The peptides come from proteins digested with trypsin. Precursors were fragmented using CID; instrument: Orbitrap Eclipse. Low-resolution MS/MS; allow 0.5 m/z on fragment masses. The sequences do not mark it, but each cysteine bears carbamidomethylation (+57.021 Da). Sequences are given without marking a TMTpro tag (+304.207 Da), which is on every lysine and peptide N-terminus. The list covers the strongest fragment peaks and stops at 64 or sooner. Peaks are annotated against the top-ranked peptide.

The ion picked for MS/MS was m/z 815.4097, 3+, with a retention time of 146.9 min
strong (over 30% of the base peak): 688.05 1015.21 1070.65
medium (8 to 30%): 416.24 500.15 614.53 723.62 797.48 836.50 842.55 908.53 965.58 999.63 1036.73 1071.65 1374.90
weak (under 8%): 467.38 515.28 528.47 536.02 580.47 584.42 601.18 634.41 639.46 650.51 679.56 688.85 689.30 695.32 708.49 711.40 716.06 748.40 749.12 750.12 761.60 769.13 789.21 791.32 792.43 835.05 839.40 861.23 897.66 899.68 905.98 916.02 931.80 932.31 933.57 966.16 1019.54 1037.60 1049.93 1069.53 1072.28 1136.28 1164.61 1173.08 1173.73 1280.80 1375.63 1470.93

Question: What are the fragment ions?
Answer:
y3 416.24
y4 515.28
y5 614.53
y6 761.60
y7 908.53
y8 1036.73
y9 1164.61
y10++ 639.46
y11 1374.90
y11++ 688.05
y12++ 723.62
y15++ 905.98
b3 634.41
b5 836.50
b6 999.63
b7 1070.65
b9 1280.80
b11++ 769.13
b12++ 842.55
b14++ 965.58
b15++ 1015.21
y8-NH3 1019.54
y8 isotope 1037.60
b7 isotope 1071.65

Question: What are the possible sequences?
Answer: TLDSDYAPLQQFFVVMEH
P(correct): 0.99

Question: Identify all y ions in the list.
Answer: y3, y4, y5, y6, y7, y8, y9, y10, y11, y12 and y15.

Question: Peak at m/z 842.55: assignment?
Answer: The ion b12++ gives the peak at m/z 842.55; it corresponds to the first 12 residues (TLDSDYAPLQQF), charge 2+.

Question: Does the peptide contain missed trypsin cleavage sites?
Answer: Zero missed sites.